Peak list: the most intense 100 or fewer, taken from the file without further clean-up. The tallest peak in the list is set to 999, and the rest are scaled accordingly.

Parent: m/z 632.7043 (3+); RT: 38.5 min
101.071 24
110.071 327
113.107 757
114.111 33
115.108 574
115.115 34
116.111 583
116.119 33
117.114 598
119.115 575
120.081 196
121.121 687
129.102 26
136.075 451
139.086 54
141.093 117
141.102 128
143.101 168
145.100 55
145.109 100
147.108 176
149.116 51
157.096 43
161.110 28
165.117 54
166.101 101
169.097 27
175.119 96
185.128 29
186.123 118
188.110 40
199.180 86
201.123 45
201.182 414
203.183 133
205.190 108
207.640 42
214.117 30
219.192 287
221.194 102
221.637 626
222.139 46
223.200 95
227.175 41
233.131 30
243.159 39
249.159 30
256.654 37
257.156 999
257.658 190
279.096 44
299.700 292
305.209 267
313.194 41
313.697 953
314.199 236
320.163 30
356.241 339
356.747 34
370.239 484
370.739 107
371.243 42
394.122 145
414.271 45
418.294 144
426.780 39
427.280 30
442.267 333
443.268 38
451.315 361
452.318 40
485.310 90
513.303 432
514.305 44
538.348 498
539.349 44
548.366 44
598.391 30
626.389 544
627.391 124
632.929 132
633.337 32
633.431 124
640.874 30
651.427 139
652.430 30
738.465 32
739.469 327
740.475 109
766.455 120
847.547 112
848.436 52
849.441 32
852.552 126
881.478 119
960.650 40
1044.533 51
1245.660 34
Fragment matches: [(110.07, "imm. H"), (113.11, "tag reporter"), (114.11, "tag reporter"), (115.11, "tag reporter"), (115.12, "tag reporter"), (116.11, "tag reporter"), (116.12, "tag reporter"), (117.11, "tag reporter"), (119.12, "tag reporter"), (121.12, "tag reporter"), (136.08, "imm. Y"), (185.13, "int(AL)"), (199.18, "int(LI-CO)"), (201.12, "int(LS)"), (221.64, "b1^2+"), (222.14, "b1^2+ 13C"), (227.18, "int(LI)"), (257.16, "b2^2+"), (257.66, "b2^2+ 13C"), (279.10, "int(YD)"), (305.21, "intact tag"), (313.70, "b3^2+"), (314.20, "b3^2+ 13C"), (370.24, "b4^2+"), (370.74, "b4^2+ 13C"), (371.24, "b4^2+ 13C2"), (394.12, "int(YDD)"), (414.27, "a1"), (426.78, "b5^2+"), (427.28, "b5^2+ 13C"), (442.27, "b1"), (443.27, "b1 13C"), (451.32, "y1"), (452.32, "y1 13C"), (485.31, "a2"), (513.30, "b2"), (514.31, "b2 13C"), (538.35, "y2"), (539.35, "y2 13C"), (598.39, "a3"), (626.39, "b3"), (627.39, "b3 13C"), (651.43, "y3"), (652.43, "y3 13C"), (739.47, "b4"), (740.48, "b4 13C"), (766.46, "y4"), (852.55, "b5"), (881.48, "y5"), (1044.53, "y6"), (1245.66, "b8")]
Top candidate: (itraq8)-HALIIYDDLSK(itraq8) [confident]
Formula: C73[13C]14H142N20[15N]2O24
Monoisotopic mass: 1895.0978 Da
Explained intensity: 74%
Bonds covered: 10 of 10
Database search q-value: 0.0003
Order taken from the database: none

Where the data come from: Cleaved with trypsin. Instrument | Q Exactive.